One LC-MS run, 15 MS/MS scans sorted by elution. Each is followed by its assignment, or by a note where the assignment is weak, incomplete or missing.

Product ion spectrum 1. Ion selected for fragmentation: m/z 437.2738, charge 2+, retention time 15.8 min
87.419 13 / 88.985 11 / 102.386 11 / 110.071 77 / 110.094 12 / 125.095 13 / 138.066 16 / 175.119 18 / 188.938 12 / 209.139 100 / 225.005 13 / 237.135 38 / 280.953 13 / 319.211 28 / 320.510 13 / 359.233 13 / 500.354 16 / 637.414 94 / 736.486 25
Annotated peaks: y1 +R = 175.119, y4 +LLV = 500.354, y5 +H = 637.414, y5 2+ = 319.211, y6 +V = 736.486, b2 +HV = 237.135, a2 = 209.139, imm(H) = 110.071
Peptide call: HVHLLVR
Conf.: 0.98
Elemental formula: C40H68N14O8
Neutral mass: 872.533 Da

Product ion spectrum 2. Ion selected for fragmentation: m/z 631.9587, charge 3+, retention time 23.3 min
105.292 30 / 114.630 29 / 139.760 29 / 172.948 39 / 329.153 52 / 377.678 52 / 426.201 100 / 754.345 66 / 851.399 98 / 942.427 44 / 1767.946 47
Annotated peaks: y5 2+ = 329.153, y6 +P = 754.345, y6 2+ = 377.678, y7 +P = 851.399, y7 2+ = 426.201, b8 = 942.427
Peptide call: KSESEFYATPPHTEDR
Conf.: 0.90
Elemental formula: C82H120N22O30
Neutral mass: 1892.854 Da

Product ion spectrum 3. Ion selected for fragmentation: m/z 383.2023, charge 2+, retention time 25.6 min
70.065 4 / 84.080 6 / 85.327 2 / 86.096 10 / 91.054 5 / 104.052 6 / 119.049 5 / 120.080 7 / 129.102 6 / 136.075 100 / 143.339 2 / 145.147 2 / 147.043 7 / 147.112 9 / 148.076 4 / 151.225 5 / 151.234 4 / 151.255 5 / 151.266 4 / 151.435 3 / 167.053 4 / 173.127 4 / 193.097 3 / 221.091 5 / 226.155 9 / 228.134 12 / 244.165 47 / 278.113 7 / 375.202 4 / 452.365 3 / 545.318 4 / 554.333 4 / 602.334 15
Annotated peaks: y1 +K = 147.112, y2 +P = 244.165, y3 +M = 375.202, y5 +GL = 545.318, y6 +G = 602.334, b2 +YG = 221.091, b3 +G = 278.113, y1-H2O = 129.102, y2-H2O = 226.155, a2 = 193.097, int(GGL) = 228.134, imm(P) = 70.065, imm(K-NH3) = 84.080, imm(L/I) = 86.096, imm(M) = 104.052, imm(Y) = 136.075
Peptide call: YGGLMPK
Conf.: 0.99
Elemental formula: C35H56N8O9S
Neutral mass: 764.390 Da

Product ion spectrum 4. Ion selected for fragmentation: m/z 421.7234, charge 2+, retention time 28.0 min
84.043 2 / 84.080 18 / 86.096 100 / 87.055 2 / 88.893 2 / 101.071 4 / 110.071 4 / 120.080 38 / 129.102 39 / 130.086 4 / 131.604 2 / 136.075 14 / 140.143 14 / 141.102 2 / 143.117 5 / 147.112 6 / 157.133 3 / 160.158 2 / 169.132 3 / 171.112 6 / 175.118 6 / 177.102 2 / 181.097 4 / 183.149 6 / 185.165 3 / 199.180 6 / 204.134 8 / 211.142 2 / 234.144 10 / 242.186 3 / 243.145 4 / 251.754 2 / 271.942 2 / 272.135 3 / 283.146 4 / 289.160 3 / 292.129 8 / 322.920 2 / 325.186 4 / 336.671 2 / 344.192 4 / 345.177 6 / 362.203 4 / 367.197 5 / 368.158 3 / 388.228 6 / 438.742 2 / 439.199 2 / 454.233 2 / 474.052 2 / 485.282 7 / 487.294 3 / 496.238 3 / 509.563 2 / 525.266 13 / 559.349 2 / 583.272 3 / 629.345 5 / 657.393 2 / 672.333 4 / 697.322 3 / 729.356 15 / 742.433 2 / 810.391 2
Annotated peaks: y1 +K = 147.112, y2 +S = 234.144, y3 +Q = 362.203, y4 +Y = 525.266, y5 +F = 672.333, y5 2+ = 336.671, y6 +G = 729.356, b2 +LG = 171.112, y1-H2O = 129.102, y1-NH3 = 130.086, y3-H2O = 344.192, y3-NH3 = 345.177, a2 = 143.117, int(YQ) = 292.129, int(GFY) = 368.158, int(FYQ) = 439.199, imm(Q-NH3) = 84.043, imm(K-NH3) = 84.080, imm(L/I) = 86.096, imm(Q) = 101.071, imm(F) = 120.080, imm(Y) = 136.075
Peptide call: LGFYQSK
Conf.: 0.99
Elemental formula: C40H59N9O11
From protein: At5g52960 (MNB8.2, Q9LVV6)
Neutral mass: 841.432 Da

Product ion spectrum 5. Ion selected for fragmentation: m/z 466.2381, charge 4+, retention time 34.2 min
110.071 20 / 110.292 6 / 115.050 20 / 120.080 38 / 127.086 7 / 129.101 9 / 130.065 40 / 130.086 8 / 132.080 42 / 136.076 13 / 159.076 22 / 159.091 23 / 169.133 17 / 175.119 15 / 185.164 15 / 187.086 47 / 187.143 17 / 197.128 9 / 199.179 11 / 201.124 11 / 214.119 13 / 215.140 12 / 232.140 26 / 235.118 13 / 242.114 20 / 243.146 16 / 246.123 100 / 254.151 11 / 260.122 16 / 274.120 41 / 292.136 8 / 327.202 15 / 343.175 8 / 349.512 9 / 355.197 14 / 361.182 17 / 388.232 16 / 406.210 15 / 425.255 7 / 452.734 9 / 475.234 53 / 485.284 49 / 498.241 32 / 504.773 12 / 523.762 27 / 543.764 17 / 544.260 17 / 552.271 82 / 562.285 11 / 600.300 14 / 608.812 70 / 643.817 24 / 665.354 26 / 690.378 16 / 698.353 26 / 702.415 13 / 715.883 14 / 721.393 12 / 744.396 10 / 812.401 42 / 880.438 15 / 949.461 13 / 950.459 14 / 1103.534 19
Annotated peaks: y1 +R = 175.119, y2 +G = 232.140, y3 +E = 361.182, y4 +H = 498.241, y6 +TV = 698.353, y7 +N = 812.401, y8 +H = 949.461, y8 2+ = 475.234, y9 2+ +P = 523.762, y9 3+ = 349.512, y10 +G = 1103.534, y10 2+ = 552.271, y11 2+ +I = 608.812, y11 3+ = 406.210, y12 2+ +I = 665.354, y13 2+ +T = 715.883, y14 2+ +G = 744.396, b2 +SW = 274.120, y3-H2O = 343.175, y10-NH3 2+ = 543.764, y11-NH3 2+ = 600.300, a2 = 246.123, int(TG) = 159.076, int(TI-CO) = 187.143, int(TI-H2O) = 197.128, int(TV) = 201.124, int(TI) = 215.140, int(PH) = 235.118, int(TGT-H2O) = 242.114, int(TGT) = 260.122, imm(H) = 110.071, imm(W) = 159.091, y8 iso1 = 950.459
Peptide call: SWTGTIIGPHNTVHEGR
Conf.: 0.99
Elemental formula: C81H124N26O25
Neutral mass: 1860.923 Da

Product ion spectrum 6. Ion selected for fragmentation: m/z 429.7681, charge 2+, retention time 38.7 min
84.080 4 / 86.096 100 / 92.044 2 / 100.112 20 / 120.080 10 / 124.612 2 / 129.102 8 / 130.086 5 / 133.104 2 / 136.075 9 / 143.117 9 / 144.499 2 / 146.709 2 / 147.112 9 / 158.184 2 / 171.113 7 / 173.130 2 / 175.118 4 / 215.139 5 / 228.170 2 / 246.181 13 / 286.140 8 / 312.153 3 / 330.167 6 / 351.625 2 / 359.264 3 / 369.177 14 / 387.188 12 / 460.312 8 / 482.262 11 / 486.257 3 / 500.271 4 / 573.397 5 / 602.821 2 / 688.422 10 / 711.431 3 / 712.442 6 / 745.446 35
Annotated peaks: y1 +K = 147.112, y2 +V = 246.181, y3 +I = 359.264, y4 +T = 460.312, y5 +I = 573.397, y6 +D = 688.422, y7 +G = 745.446, b2 +LG = 171.113, b3 +D = 286.140, b5 +IT = 500.271, y1-H2O = 129.102, y1-NH3 = 130.086, y2-H2O = 228.170, b5-H2O = 482.262, a2 = 143.117, int(IT) = 215.139, int(DIT-H2O) = 312.153, int(DIT) = 330.167, int(GDIT) = 387.188, imm(K-NH3) = 84.080, imm(L/I) = 86.096
Peptide call: LGDITIVK
Conf.: 0.99
Elemental formula: C39H71N9O12
From protein: Gamma-glutamyl peptidase 1 (GGP1, Q9M0A7)
Neutral mass: 857.522 Da

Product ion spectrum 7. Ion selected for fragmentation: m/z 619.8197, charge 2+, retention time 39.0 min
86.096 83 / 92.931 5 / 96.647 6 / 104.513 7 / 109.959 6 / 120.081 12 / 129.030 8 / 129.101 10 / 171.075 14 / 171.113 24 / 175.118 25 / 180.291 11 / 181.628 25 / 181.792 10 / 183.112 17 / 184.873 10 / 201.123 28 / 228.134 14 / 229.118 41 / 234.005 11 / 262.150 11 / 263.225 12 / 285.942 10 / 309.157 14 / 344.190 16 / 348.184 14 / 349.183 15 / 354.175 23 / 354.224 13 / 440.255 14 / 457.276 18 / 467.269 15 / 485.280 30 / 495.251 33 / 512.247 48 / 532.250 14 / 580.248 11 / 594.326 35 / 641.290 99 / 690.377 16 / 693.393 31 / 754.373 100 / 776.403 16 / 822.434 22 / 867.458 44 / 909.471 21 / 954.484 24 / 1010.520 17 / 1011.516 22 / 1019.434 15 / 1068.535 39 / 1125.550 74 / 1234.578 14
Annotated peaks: y1 +R = 175.118, y2 +S = 262.150, y3 +S = 349.183, y4 +Y = 512.247, y5 +E = 641.290, y6 +I = 754.373, y7 +L = 867.458, y8 +S = 954.484, y9 +G = 1011.516, y10 +G = 1068.535, y11 +G = 1125.550, b2 +LG = 171.113, b3 +G = 228.134, b6 +GSL = 485.280, b5-H2O = 354.175, b6-H2O = 467.269, a6 = 457.276, int(SL-H2O) = 183.112, int(SL) = 201.123, imm(L/I) = 86.096
Peptide call: LGGGSLIEYSSR
Conf.: 0.99
Elemental formula: C53H87N15O19
Neutral mass: 1237.625 Da

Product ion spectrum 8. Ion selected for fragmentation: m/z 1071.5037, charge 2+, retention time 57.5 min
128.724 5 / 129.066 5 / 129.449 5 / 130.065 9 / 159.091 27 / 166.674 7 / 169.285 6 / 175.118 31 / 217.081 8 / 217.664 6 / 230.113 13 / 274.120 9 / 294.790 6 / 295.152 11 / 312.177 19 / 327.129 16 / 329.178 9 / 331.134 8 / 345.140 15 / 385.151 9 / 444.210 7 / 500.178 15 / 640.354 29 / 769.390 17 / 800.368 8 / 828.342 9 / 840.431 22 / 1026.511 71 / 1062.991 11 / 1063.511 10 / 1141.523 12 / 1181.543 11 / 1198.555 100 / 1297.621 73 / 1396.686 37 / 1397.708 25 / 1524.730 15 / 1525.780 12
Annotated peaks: y1 +R = 175.118, y2 +H = 312.177, y5 +SQL = 640.354, y6 +E = 769.390, y7 +A = 840.431, y8 +W = 1026.511, y9 +D = 1141.523, y10 +G = 1198.555, y11 +V = 1297.621, y12 +V = 1396.686, y13 +Q = 1524.730, b2 +WS = 274.120, b3 +G = 331.134, y2-NH3 = 295.152, y10-NH3 = 1181.543, b8-NH3 = 828.342, parent-NH3 2+ = 1062.991, int(GA) = 129.066, int(DT) = 217.081, int(TQ) = 230.113, int(DTQ-H2O) = 327.129, int(TQV) = 329.178, int(DTQ) = 345.140, int(DTQV) = 444.210, imm(W) = 159.091
Peptide call: WSGADTQVVGDWAESQLHR
Conf.: 0.99
Elemental formula: C93H136N28O31
Neutral mass: 2140.993 Da

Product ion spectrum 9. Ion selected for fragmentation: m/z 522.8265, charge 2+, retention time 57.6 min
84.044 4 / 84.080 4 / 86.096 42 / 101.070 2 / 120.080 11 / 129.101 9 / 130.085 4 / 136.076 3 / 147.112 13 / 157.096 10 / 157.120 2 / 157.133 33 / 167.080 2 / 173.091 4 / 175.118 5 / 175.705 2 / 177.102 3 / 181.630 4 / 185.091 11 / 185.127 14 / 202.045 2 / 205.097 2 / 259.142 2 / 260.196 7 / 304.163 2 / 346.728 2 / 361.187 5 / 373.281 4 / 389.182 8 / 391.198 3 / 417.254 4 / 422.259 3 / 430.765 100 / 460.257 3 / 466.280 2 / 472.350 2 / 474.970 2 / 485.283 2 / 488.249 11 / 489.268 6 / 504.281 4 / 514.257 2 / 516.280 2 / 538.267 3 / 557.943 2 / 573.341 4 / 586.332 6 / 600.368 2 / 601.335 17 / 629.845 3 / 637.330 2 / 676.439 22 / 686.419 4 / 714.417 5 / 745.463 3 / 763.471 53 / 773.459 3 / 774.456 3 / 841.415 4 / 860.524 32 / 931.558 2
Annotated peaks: y1 +K = 147.112, y2 +L = 260.196, y3 +L = 373.281, y4 +V = 472.350, y6 +GF = 676.439, y7 +S = 763.471, y8 +P = 860.524, y8 2+ = 430.765, y9 +A = 931.558, y9 2+ = 466.280, b2 +LA = 185.127, y1-H2O = 129.101, y1-NH3 = 130.085, y7-H2O = 745.463, y8-NH3 2+ = 422.259, a2 = 157.133, int(PS-CO) = 157.096, int(PS-H2O) = 167.080, int(GF-CO) = 177.102, int(PS) = 185.091, int(GF) = 205.097, int(GFV) = 304.163, int(PSGF) = 389.182, int(SGFV) = 391.198, int(PSGFV) = 488.249, int(PSGFVL) = 601.335, imm(K-NH3) = 84.080, imm(L/I) = 86.096, imm(F) = 120.080
Peptide call: LAPSGFVLLK
Conf.: 0.99
Elemental formula: C51H85N11O12
Neutral mass: 1043.638 Da

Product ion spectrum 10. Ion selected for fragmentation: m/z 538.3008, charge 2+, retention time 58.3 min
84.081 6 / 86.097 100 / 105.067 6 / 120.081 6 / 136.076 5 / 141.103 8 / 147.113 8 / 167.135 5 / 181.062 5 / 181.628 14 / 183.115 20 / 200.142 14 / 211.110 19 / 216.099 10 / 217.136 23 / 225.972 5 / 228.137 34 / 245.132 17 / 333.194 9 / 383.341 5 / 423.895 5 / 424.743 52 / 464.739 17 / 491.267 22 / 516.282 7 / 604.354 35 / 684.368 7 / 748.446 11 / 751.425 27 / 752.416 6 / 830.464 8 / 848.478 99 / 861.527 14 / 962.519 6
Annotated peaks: y1 +K = 147.113, y2 +W = 333.194, y4 +GT = 491.267, y5 +L = 604.354, y6 +F = 751.425, y7 +P = 848.478, y7 2+ = 424.743, y8 +N = 962.519, b2 +IN = 228.137, y7-H2O = 830.464, b2-NH3 = 211.110, a2 = 200.142, int(PF-CO) = 217.136, int(PF) = 245.132, imm(K-NH3) = 84.081, imm(L/I) = 86.097, imm(F) = 120.081
Peptide call: INPFLGTWK
Conf.: 0.99
Elemental formula: C53H78N12O12
Neutral mass: 1074.587 Da

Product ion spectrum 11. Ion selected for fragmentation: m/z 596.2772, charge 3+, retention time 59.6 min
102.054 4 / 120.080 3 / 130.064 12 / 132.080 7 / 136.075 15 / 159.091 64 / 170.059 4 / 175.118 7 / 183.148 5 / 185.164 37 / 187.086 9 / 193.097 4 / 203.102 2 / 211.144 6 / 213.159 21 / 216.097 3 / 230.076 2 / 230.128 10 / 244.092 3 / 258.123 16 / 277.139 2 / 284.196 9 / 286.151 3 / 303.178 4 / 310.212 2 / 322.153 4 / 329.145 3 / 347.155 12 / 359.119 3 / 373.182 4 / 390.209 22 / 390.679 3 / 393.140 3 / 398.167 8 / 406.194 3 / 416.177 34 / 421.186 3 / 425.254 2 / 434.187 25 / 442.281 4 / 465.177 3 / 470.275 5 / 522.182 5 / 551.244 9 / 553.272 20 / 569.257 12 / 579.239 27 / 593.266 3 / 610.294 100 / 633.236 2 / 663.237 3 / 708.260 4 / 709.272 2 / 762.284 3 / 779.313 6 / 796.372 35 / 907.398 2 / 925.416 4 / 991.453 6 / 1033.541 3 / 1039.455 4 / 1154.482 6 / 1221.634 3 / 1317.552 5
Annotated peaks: y1 +R = 175.118, y2 +Q = 303.178, y3 +S = 390.209, y4 +Y = 553.272, y4 2+ = 277.139, y5 +G = 610.294, y6 +W = 796.372, y7 +E = 925.416, y8 +N = 1039.455, y9 +D = 1154.482, y10 +Y = 1317.552, b2 +VI = 213.159, b3 +A = 284.196, b4 +W = 470.275, b8 = 991.453, y2-NH3 = 286.151, y3-NH3 = 373.182, y5-NH3 = 593.266, y7-H2O = 907.398, a2 = 185.164, a4 = 442.281, int(SQ) = 216.097, int(DN) = 230.076, int(AW-CO) = 230.128, int(NE) = 244.092, int(AW) = 258.123, int(DNE) = 359.119, int(YDN) = 393.140, int(AWY) = 421.186, int(WYD) = 465.177, int(YDNE) = 522.182, imm(E) = 102.054, imm(Y) = 136.075, imm(W) = 159.091
Peptide call: VIAWYDNEWGYSQR
Conf.: 0.99
Elemental formula: C83H111N21O24
Neutral mass: 1785.810 Da

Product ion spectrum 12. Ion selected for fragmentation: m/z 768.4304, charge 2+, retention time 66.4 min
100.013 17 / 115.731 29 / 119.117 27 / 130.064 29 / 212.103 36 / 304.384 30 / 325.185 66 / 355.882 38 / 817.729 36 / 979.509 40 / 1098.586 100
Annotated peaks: y10 = 1098.586, b2 +NP = 212.103, b3 +L = 325.185
Peptide call: NPLLPSIQQLADAR
Conf.: 0.60
Next best: another sequence or form (prob. 0.40)
Neutral mass: 1534.846 Da

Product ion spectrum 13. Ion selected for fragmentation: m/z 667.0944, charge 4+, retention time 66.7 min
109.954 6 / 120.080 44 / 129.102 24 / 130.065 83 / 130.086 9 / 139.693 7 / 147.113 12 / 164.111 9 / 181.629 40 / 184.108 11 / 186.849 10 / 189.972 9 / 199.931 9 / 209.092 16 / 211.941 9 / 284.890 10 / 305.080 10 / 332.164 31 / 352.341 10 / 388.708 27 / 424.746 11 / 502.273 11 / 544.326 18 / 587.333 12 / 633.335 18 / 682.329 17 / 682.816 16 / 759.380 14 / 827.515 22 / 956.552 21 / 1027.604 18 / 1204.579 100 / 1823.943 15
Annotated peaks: y1 +K = 147.113, y4 +HFL = 544.326, y7 +LAV = 827.515, y8 +E = 956.552, y9 +A = 1027.604, b6 2+ = 332.164, b7 2+ +L = 388.708, b9 2+ +VQ = 502.273, b13 2+ = 682.329, y1-H2O = 129.102, y1-NH3 = 130.086, b7-NH3 = 759.380, int(PDHALV) = 633.335, imm(F) = 120.080
Peptide call: NKPDHALVQMGDGFQAELAVHFLK
Conf.: 0.90
Elemental formula: C120H185N33O34S
Neutral mass: 2664.348 Da

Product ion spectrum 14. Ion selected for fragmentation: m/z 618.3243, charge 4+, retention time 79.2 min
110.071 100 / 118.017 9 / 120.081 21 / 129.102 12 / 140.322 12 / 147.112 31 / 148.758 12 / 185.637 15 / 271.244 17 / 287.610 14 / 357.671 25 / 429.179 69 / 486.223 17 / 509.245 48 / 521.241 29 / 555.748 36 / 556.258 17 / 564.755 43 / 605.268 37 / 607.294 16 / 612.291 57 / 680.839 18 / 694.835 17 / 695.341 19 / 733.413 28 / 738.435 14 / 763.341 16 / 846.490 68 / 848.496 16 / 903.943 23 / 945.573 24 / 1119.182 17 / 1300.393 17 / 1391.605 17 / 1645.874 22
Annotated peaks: y1 +K = 147.112, y7 = 733.413, y8 +I = 846.490, y9 +V = 945.573, b5 = 605.268, b7 2+ +HD = 429.179, b9 2+ +LA = 521.241, b10 2+ +S = 564.755, b12 2+ +LF = 694.835, b13 3+ +H = 509.245, y1-H2O = 129.102, b10-H2O 2+ = 555.748, b11-H2O 2+ = 612.291, b16-H2O 2+ = 903.943, imm(H) = 110.071, imm(F) = 120.081, b12 2+ iso1 = 695.341
Peptide call: REDGFHDLASLFHVISLGDTIK
Conf.: 0.90
Elemental formula: C111H172N30O34
From protein: 4-diphosphocytidyl-2-C-methyl-D-erythritol kinase, chloroplastic (ISPE, O81014)
Neutral mass: 2469.268 Da

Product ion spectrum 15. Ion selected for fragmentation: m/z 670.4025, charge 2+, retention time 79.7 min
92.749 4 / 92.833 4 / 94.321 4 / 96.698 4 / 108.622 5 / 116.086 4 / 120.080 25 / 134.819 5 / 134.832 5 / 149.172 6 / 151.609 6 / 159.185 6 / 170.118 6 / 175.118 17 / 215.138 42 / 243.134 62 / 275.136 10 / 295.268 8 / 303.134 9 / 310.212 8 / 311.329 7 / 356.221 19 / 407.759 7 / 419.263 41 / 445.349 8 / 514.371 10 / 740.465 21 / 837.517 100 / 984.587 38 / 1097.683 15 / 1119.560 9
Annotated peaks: y1 +R = 175.118, y4 +LLL = 514.371, y6 +PE = 740.465, y7 +P = 837.517, y7 2+ = 419.263, y8 +F = 984.587, b2 +EL = 243.134, b3 +I = 356.221, a2 = 215.138, imm(F) = 120.080
Peptide call: ELIFPPELLLR
Conf.: 0.99
Elemental formula: C65H106N14O16
Neutral mass: 1338.790 Da

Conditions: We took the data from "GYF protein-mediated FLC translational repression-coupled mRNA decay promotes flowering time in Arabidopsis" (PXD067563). Organism(s): Arabidopsis thaliana. Recorded for this sample: material: seedlings; time: 1 week old; genotype: gyf-1 complemented with pGYF1-GYF1-GFP; treatment: GFP-Trap pull-down; extract: GFP-Trap immunoprecipitate, on-bead digest. Protease: trypsin. How were the spectra acquired? On Orbitrap Eclipse, using HCD.